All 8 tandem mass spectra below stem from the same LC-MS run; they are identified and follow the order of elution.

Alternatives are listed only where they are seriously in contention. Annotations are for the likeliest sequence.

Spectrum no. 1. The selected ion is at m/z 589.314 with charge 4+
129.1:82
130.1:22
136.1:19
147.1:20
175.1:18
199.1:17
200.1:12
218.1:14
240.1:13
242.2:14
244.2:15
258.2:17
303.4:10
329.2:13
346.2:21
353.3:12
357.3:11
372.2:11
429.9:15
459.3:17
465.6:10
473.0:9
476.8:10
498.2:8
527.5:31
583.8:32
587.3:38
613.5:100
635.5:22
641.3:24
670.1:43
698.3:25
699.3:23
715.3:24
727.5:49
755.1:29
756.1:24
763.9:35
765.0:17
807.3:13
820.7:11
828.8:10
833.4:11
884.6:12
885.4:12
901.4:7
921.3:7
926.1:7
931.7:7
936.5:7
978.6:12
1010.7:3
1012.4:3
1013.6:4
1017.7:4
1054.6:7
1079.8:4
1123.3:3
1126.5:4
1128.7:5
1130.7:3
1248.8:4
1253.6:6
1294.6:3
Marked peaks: y1-H2O+ = 129.1, y1+ = 147.1, a2+ = 199.1, y2+ = 218.1, y3-NH3+ = 329.2, y3+ = 346.2, y4+ = 459.3, y5+ = 587.3, b10++ = 635.5, b5+ = 641.3, y6-NH3+ = 698.3, y6+ = 715.3, b12++ = 763.9, b13++ = 820.7, b14++ = 884.6, b8+ = 1012.4
Match: ILREENEKQEQELQQLQAK
Estimated confidence: near certain, 99%

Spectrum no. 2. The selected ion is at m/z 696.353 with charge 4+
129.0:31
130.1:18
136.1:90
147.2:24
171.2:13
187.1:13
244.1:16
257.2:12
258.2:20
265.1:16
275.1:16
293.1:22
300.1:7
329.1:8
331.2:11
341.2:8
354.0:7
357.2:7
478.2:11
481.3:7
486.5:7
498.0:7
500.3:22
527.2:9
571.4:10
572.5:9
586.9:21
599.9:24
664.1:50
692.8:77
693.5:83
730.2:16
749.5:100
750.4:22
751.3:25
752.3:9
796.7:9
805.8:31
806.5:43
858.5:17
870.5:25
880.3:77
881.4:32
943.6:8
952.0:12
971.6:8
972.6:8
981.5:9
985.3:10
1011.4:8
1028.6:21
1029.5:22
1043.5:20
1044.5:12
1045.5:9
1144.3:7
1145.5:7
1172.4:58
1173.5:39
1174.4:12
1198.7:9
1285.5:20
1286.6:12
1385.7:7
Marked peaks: a1+ or y1-H2O+ = 129.0, imm. Y = 136.1, y1+ = 147.2, y2-H2O+ = 257.2, b2+ = 258.2, y2+ = 275.1, b4+ = 478.2, y8++ = 486.5, y4+ = 500.3, y10++ = 571.4, b10++ = 586.9, y11++ = 599.9, y12++ = 664.1, y13++ = 692.8, y14++ = 749.5, b7+ = 751.3, b7+ 13C = 752.3, y15++ = 805.8, y7+ = 858.5, y16++ = 870.5, b8+ = 880.3, b8+ 13C = 881.4, y17++ = 952.0, y8+ = 971.6, y9-NH3+ = 1011.4, y9+ = 1028.6, b9+ = 1043.5, b9+ 13C = 1044.5, y21-H2O++ = 1144.3, b10+ = 1172.4, b10+ 13C = 1173.5, y11+ = 1198.7, b11+ = 1285.5, b11+ 13C = 1286.6
Match: RTGYESGEYEILGEGLGIKETPQQK
Estimated confidence: near certain, 99%

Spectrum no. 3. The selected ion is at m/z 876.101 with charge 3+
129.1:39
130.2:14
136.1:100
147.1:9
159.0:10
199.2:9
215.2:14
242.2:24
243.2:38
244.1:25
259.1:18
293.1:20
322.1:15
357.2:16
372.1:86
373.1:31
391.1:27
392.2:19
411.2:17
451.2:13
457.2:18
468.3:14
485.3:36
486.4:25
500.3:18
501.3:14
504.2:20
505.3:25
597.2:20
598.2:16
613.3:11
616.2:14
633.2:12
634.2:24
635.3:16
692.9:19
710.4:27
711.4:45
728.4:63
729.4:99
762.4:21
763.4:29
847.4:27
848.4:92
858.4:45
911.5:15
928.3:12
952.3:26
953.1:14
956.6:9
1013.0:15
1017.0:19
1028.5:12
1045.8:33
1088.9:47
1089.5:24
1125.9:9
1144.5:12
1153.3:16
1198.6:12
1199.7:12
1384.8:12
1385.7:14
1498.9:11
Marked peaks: y1-H2O+ = 129.1, imm. Y = 136.1, y1+ = 147.1, b2+ = 159.0, b3+ = 322.1, b4+ = 451.2, y4+ = 500.3, y13++ = 692.9, y7+ = 858.4, y17++ = 952.3, y9+ = 1028.5, y20++ = 1088.9, y21++ = 1153.3, y11+ = 1198.6, y13+ = 1384.8
Match: TGYESGEYEILGEGLGIKETPQQK
Estimated confidence: near certain, 98%

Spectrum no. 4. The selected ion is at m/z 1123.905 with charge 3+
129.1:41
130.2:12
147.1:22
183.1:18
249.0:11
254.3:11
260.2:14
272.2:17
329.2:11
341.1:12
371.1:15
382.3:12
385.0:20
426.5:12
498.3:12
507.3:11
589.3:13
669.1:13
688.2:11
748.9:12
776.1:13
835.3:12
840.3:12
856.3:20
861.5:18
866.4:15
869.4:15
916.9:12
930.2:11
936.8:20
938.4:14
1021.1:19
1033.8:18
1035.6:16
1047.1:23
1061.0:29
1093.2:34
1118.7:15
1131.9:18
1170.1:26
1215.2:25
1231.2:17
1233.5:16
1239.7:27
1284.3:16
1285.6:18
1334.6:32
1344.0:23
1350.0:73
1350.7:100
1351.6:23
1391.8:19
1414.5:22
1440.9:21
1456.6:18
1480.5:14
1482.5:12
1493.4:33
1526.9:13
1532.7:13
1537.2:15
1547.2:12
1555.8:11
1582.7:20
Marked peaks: y1-H2O+ = 129.1, y1+ = 147.1, y2+ = 260.2, b3+ = 272.2, b8++ = 385.0, y5+ = 589.3, b9-NH3+ or b23+++ = 866.4, y27+++ or y9+ = 1033.8, y17-H2O++ = 1035.6, y18++ = 1093.2, b24++ = 1334.6, y23++ = 1350.0, y24++ = 1414.5, b26++ = 1440.9, y26++ = 1493.4, b28++ = 1555.8
Match: VATIGTKPDSNTPVYQESYERMEALVTELK
Estimated confidence: very likely, 90%

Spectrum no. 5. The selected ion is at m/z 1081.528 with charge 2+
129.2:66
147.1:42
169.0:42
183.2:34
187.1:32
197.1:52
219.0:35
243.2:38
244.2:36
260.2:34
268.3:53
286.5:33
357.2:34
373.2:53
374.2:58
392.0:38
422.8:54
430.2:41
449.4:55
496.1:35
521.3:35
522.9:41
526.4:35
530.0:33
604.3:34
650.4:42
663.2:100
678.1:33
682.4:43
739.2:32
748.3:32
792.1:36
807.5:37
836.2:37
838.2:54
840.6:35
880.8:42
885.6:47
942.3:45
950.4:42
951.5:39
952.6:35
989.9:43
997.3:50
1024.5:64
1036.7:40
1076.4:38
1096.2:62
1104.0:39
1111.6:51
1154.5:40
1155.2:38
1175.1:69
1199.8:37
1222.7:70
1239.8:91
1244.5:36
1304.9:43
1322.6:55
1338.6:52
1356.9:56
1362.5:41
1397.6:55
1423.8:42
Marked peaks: a2+ = 187.1, b2-H2O+ = 197.1, y2+ = 260.2, y3+ = 374.2, y4+ = 521.3, y6+ = 663.2, y9+ = 1024.5, y10+ = 1111.6, y11+ = 1239.8, y12+ = 1338.6
Match: ITAFEDFVQSM(ox)DVAAFNKI
Estimated confidence: near certain, 99%

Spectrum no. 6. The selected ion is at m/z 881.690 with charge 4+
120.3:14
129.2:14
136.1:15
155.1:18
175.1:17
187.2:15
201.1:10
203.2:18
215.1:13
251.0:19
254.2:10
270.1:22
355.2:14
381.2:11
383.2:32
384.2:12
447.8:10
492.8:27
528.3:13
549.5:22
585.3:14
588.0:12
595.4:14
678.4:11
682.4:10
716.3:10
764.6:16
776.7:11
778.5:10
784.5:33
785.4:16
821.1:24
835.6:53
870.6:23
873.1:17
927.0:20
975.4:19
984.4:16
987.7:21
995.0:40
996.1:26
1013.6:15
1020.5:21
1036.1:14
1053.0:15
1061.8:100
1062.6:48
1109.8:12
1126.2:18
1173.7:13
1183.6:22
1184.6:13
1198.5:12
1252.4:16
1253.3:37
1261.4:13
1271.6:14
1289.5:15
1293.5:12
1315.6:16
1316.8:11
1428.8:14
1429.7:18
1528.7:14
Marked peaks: imm. F = 120.3, y1+ = 175.1, a2+ = 187.2, b2+ = 215.1, y4+ = 549.5, y5+ = 678.4, y12++ = 764.6, y20+++ = 784.5, y13++ = 821.1, y22+++ = 835.6, y14++ = 870.6, y16++ = 984.4, b10+ = 1020.5, y18++ = 1061.8, y19++ = 1126.2, y10+ = 1315.6, y11+ = 1428.8
Match: ITFSGEADQAPGVEPGDIVLVLQEQDHEVFQR
Estimated confidence: very likely, 90%

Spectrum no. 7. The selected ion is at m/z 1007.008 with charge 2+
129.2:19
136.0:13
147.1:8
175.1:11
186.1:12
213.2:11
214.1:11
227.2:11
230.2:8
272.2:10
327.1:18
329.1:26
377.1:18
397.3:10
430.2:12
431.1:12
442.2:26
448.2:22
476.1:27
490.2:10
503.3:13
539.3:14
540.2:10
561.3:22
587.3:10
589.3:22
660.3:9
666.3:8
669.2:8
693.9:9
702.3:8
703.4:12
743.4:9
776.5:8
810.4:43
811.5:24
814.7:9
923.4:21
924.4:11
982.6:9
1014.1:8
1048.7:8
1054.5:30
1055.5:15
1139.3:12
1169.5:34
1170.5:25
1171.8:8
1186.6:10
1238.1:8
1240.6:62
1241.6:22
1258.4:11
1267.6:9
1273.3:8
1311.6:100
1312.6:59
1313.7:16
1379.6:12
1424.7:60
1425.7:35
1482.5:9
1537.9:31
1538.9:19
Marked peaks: imm. Y = 136.0, y1+ = 175.1, b4+ = 377.1, a5+ = 448.2, b5+ = 476.1, y5+ = 503.3, a6+ = 561.3, b6+ = 589.3, y6+ = 666.3, b7+ = 702.3, y8+ = 810.4, y8+ 13C = 811.5, y9+ = 923.4, y9+ 13C = 924.4, y10+ = 1054.5, y10+ 13C = 1055.5, y11+ = 1169.5, y11+ 13C = 1170.5, y12+ = 1240.6, y12+ 13C = 1241.6, y13+ = 1311.6, y13+ 13C = 1312.6, y14+ = 1424.7, y14+ 13C = 1425.7, y15+ = 1537.9, y15+ 13C = 1538.9
Match: FDGGVIIAADMLGSYGSLAR
Estimated confidence: near certain, 99%

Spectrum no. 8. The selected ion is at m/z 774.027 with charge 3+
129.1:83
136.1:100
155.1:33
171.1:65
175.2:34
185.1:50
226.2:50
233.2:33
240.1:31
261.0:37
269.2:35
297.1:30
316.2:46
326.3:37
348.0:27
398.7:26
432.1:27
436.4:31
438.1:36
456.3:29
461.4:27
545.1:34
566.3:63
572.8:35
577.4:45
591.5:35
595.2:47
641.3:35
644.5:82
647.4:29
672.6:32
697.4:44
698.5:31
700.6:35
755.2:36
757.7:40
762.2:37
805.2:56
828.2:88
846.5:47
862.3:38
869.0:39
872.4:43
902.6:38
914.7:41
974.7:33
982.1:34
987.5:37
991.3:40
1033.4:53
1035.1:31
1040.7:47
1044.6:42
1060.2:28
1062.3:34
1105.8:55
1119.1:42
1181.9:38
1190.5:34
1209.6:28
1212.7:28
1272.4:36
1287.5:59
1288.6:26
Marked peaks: y1-H2O+ = 129.1, imm. Y = 136.1, b5-H2O+ = 456.3, y5+ = 566.3, y12++ = 644.5, y6+ = 697.4, y7+ = 828.2, y8+ = 991.3, b10+ = 1033.4, y9+ = 1062.3, y11+ = 1190.5, y12+ = 1287.5, y12+ 13C = 1288.6
Match: SAGEEVAEFLPGAAYMMGFNTK
Estimated confidence: very likely, 90%

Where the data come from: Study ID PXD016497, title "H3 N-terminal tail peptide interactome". Sample: Xenopus laevis. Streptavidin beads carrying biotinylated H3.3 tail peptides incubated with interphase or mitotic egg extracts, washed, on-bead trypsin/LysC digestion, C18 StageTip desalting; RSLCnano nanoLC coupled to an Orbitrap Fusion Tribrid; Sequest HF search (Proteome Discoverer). Conditions of this sample: material: egg extract; extract: biotinylated H3.3 N-terminal tail peptide pull-down, streptavidin beads. For digestion, trypsin was used. Fragmented by HCD. MS2 resolution: low (0.5 m/z tolerance).